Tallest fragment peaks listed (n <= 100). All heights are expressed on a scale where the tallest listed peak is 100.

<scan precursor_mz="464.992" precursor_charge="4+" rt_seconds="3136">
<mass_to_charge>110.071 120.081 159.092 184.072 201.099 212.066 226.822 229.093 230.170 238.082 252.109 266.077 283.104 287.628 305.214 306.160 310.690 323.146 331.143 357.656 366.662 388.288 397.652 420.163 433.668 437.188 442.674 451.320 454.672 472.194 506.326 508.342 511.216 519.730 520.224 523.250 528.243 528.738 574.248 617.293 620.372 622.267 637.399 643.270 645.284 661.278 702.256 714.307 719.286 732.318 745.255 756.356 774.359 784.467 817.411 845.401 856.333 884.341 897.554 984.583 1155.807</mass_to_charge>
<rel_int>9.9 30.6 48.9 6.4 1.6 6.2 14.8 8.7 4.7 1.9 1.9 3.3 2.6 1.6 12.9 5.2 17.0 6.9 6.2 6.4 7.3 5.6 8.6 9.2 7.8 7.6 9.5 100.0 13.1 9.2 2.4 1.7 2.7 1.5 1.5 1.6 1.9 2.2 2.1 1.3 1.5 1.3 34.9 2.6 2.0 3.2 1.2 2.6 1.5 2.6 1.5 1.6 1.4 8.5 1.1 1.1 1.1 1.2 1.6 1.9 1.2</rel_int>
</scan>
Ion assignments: 110.071: imm H, 120.081: imm F, 159.092: imm W, 201.099: a2, 212.066: b2-NH3, 229.093: b2, 252.109: internal NH, 283.104: b3-NH3, 305.214: intact tag, 310.690: y2-NH3^2, 323.146: internal HAN, 437.188: b9^2, 451.320: y1, 472.194: b10-NH3^2, 528.243: b11-H2O^2, 528.738: b11-NH3^2, 620.372: y2-NH3, 622.267: b7, 637.399: y2, 719.286: b8-NH3, 784.467: y3, 897.554: y4, 984.583: y5
Leading candidate: NNAGGHANHSLFWK[TMTpro]
Confidence: 99%
Modified residues: a TMTpro tag on K14
Formula: C77[13C]7H122N24[15N]2O22
Explained intensity: 68%
Residues whose order the peaks leave open: A3-A7, N8-H9

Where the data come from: Proteolysis: trypsin. For these measurements the instrument was Orbitrap Fusion Lumos.